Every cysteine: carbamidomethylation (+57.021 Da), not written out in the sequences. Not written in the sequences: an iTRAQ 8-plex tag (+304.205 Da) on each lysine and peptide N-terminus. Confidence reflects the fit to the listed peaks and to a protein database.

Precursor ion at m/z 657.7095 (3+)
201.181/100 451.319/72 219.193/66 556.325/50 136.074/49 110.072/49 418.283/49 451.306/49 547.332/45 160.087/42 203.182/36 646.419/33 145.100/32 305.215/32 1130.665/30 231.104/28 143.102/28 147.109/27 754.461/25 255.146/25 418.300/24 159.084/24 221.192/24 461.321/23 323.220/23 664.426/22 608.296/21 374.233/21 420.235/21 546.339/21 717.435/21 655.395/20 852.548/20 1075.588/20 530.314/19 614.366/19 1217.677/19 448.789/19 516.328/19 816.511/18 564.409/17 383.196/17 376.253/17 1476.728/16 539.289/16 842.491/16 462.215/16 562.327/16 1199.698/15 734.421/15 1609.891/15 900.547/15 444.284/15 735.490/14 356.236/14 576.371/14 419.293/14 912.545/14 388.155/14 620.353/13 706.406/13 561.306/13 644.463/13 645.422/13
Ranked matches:
1) RLPPQYASVVGGGIPR, 0.90
Chemical formula: C82[13C]7H147N26[15N]O23
Theoretical neutral mass: 1970.1368 Da
Matched intensity: 23%
Backbone bonds with an ion: 7 of 15
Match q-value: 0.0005
Neutral mass: 1970.107 Da
Stretches of unproven order: L2-Q5, G11-R16
Assigned peaks:
y6	556.325
y7	655.395
y8	754.461
y10	912.545
y11	1075.588
b1	461.321
b5(2+)	448.789
b6(2+)	530.314
b7	1130.665
b8	1217.677
y2-NH3	255.146
y6-NH3	539.289
b8-H2O	1199.698
imm Y	136.074
tag ion	305.215

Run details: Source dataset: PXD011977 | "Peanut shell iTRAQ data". This sample is of Arachis hypogaea origin. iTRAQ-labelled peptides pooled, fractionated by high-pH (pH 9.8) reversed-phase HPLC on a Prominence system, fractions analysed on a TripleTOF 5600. Experimental condition: run type: fraction series; material: shell; extract: high-pH reversed-phase peptide fraction; itraq channels: mixed treatment conditions. The enzyme used for digestion was trypsin. Acquisition instrument: TripleTOF 5600.